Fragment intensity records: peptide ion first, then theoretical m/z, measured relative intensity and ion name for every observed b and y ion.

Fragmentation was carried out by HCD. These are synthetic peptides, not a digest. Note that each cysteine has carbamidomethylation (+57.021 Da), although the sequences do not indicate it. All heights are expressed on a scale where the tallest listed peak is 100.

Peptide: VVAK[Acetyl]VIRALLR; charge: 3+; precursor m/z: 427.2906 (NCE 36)
175.119 / 19 [y1]
199.144 / 8 [b2]
371.258 / 2 [y6^2]
420.793 / 5 [y7^2]
472.324 / 4 [y4]
505.845 / 9 [y8^2]
541.364 / 100 [y9^2]
590.898 / 39 [y10^2]

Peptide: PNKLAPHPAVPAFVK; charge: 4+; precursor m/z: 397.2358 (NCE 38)
147.113 / 88 [y1]
197.128 / 5 [y3^2]
212.103 / 44 [b2]
246.181 / 62 [y2]
253.482 / 5 [b7^3]
281.173 / 27 [y5^2]
340.198 / 18 [b3]
366.226 / 12 [y7^2]
379.719 / 100 [b7^2]
393.250 / 40 [y3]
414.753 / 7 [y8^2]
428.245 / 19 [b8^2]
453.282 / 12 [b4]
463.764 / 34 [b9^2]
464.287 / 47 [y4]
513.298 / 10 [b10^2]
524.319 / 19 [b5]
561.340 / 37 [y5]
621.372 / 7 [b6]
660.408 / 1 [y6]
731.445 / 5 [y7]
758.431 / 34 [b7]
828.498 / 1 [y8]

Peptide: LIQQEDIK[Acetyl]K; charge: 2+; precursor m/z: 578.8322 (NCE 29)
147.113 / 95 [y1]
227.175 / 32 [b2]
317.218 / 100 [y2]
465.748 / 18 [y7^2]
545.329 / 29 [y4]
674.372 / 76 [y5]
802.430 / 83 [y6]
930.489 / 82 [y7]

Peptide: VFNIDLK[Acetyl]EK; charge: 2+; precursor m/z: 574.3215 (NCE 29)
147.113 / 4 [y1]
247.144 / 33 [b2]
361.187 / 18 [b3]
446.261 / 14 [y3]
559.345 / 7 [y4]
674.372 / 43 [y5]
787.456 / 27 [y6]
901.499 / 100 [y7]
1048.567 / 19 [y8]

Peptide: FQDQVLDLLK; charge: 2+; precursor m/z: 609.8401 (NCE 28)
147.113 / 9 [y1]
260.197 / 6 [y2]
276.134 / 48 [b2]
373.281 / 7 [y3]
391.161 / 10 [b3]
488.308 / 12 [y4]
519.220 / 4 [b4]
536.306 / 9 [y9^2]
601.392 / 15 [y5]
618.288 / 4 [b5]
700.460 / 14 [y6]
731.372 / 1 [b6]
828.519 / 13 [y7]
846.399 / 2 [b7]
943.546 / 100 [y8]
959.483 / 2 [b8]
1071.604 / 5 [y9]